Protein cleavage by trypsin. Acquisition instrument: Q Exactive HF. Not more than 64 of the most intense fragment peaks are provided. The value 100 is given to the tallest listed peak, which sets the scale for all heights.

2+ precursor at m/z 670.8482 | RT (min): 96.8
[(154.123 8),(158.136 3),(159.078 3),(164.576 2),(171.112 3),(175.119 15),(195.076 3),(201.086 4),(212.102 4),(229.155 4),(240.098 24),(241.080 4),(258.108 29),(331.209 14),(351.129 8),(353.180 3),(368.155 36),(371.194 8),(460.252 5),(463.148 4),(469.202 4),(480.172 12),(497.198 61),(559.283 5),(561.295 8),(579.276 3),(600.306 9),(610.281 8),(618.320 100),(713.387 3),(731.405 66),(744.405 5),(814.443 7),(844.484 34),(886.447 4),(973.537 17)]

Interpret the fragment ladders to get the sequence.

Charge 2+ and m/z 670.8482 put the neutral mass of the precursor at 1339.682 Da.

y-ion ladder, read starting at the C-terminus, from H2O plus a proton (19.018):
y1 175.119: +156.101 = R
y? 331.209: +156.090 = tentatively R, or G + V, order unknown
y? 460.252: +129.043 = E
y? 561.295: +101.043 = T
y? 618.320: +57.025 = G
y? 731.405: +113.085 = L/I
y? 844.484: +113.079 = L/I
y? 973.537: +129.053 = E
MH+ exceeds the last y ion by 367.15, corresponding to a stretch of undetermined residues

Reading the b ions from the N-terminus, with a proton (1.007) as the start:
b? 240.098: +239.091 = a stretch of undetermined residues
b? 368.155: +128.057 = Q
b? 497.198: +129.043 = E
b? 610.281: +113.083 = L/I

What the steps support is <239.091>QELLGTE<156.090>R; they leave the rest open. Read L as L or I.

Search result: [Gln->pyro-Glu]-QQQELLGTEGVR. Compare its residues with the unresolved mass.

239.091 = [Gln->pyro-Glu]-QQ (calculated 239.091)
156.090 = GV (calculated 156.090)
The peptide's calculated mass is 1339.673 Da.

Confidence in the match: 0.90
Fragment assignments:
| m/z | ion |
|---|---|
| 159.078 | int(GT) |
| 171.112 | int(LG) |
| 175.119 | y1 |
| 212.102 | a2 |
| 240.098 | b2 |
| 258.108 | int(QE) |
| 331.209 | y3 |
| 351.129 | b3-NH3 |
| 353.180 | int(QEL-H2O) |
| 368.155 | b3 |
| 371.194 | int(QEL) |
| 460.252 | y4 |
| 469.202 | a4 |
| 480.172 | b4-NH3 |
| 497.198 | b4 |
| 561.295 | y5 |
| 600.306 | y6-H2O |
| 610.281 | b5 |
| 618.320 | y6 |
| 713.387 | y7-H2O |
| 731.405 | y7 |
| 844.484 | y8 |
| 973.537 | y9 |